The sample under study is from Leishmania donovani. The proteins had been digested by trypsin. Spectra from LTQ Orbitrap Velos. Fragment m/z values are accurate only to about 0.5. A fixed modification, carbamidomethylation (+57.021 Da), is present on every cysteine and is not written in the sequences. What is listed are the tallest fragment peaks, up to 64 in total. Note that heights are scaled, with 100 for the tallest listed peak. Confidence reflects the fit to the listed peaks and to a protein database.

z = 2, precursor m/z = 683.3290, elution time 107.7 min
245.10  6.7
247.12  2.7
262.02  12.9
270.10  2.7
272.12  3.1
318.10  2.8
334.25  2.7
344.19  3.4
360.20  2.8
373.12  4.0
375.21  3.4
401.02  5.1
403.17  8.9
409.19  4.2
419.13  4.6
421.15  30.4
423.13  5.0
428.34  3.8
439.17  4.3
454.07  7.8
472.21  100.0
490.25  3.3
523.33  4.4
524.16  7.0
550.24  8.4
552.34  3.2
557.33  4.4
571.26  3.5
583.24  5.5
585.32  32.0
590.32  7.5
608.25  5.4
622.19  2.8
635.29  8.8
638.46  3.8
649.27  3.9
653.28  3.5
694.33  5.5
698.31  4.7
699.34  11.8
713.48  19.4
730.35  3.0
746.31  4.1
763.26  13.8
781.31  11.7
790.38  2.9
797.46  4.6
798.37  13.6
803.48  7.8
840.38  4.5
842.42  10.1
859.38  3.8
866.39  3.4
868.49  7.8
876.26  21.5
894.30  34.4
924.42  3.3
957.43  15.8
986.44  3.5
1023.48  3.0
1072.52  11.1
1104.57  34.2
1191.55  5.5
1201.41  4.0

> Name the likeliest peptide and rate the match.
TCFDEQLPTVR (confidence 99%)

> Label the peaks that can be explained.
262.02 -> b2, 375.21 -> y3, 409.19 -> b3, 472.21 -> y4, 524.16 -> b4, 585.32 -> y5, 635.29 -> b5-H2O, 653.28 -> b5, 713.48 -> y6, 763.26 -> b6-H2O, 781.31 -> b6, 842.42 -> y7, 876.26 -> b7-H2O, 894.30 -> b7, 957.43 -> y8, 1104.57 -> y9, 1191.55 -> b10

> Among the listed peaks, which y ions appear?
y3, y4, y5, y6, y7, y8 and y9.

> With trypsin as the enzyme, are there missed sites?
None were missed.

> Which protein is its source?
ATP synthase (E/31 kDa) subunit family protein (CGC20_28355, A0A3S7XB56), residues 196 to 206.